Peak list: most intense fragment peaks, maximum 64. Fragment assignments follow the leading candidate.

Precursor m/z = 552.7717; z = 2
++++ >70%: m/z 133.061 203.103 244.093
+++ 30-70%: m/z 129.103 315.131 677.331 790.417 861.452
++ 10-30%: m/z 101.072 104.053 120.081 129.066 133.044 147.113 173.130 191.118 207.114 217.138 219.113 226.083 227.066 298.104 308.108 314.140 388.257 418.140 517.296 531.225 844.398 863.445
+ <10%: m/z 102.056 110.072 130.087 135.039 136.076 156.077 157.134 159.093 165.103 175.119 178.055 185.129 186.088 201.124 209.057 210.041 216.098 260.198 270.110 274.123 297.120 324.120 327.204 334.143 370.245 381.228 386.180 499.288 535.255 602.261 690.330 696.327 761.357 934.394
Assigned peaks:
101.07,imm Q
102.06,imm E
129.10,y1-H2O
130.09,y1-NH3
133.04,imm C(cam)
147.11,y1
216.10,a2
226.08,b2-H2O
227.07,b2-NH3
244.09,b2
260.20,y2
297.12,b3-H2O
298.10,b3-NH3
315.13,b3
370.25,y3-H2O
388.26,y3
418.14,int(C(+57.02)EQ)
499.29,y4-H2O
517.30,y4
531.23,int(LC(+57.02)EQ)
677.33,y5
790.42,y6
861.45,y7
Best hit: DQALC(+57.02)EQLK
Posterior probability: 0.99
Modifications: carbamidomethylation on C5 | Calculated mass: 1103.5281 Da | Mass error: +0.7 ppm | Explained intensity: 49% | Neutral mass: 1103.529 Da | Peptide ends: one end was not made by the enzyme

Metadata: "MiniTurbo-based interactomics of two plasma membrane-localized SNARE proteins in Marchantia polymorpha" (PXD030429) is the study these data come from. Source organism: Marchantia polymorpha. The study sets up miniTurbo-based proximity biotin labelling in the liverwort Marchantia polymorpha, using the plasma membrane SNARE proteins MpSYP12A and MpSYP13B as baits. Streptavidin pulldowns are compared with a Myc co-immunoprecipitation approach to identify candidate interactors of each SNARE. Protease for the digest: trypsin. Tandem mass spectra were obtained on Q Exactive by means of HCD fragmentation.